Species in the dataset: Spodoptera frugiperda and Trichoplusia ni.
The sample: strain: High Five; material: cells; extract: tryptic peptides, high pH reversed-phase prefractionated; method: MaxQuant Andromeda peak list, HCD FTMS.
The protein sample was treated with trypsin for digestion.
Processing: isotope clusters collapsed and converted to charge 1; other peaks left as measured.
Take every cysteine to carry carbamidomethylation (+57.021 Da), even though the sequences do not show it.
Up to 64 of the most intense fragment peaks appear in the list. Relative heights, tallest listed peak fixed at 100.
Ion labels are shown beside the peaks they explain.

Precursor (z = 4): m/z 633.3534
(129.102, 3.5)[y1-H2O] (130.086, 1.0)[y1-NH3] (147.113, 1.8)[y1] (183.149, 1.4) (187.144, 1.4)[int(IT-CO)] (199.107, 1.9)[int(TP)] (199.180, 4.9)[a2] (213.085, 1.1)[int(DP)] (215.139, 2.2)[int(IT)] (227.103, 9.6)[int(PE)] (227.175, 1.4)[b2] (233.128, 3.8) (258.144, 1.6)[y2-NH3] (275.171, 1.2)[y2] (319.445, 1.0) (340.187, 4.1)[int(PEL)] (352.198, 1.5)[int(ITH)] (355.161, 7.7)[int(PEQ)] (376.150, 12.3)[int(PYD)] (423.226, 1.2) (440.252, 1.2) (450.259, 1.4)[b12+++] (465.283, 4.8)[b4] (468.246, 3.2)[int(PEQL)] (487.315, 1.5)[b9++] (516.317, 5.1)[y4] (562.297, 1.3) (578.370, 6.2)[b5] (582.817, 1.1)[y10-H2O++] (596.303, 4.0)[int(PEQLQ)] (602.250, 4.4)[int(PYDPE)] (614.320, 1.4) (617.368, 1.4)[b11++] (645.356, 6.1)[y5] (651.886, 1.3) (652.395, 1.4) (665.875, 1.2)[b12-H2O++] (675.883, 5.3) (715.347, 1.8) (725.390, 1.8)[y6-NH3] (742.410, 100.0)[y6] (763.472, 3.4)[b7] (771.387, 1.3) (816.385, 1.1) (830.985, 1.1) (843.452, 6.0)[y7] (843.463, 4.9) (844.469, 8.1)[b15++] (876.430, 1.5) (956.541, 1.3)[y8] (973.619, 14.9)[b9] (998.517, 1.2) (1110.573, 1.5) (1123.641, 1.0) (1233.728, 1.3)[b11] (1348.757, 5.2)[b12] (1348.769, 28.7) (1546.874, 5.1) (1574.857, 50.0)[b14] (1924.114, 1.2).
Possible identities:
#1 LITHLGKPIPYDPELTPEQLQK | firm, 99%
PTMs: none | Theoretical neutral mass: 2529.3843 Da | Explained intensity: 80% | Bond coverage: 14 of 21 | Measured neutral mass: 2529.384 Da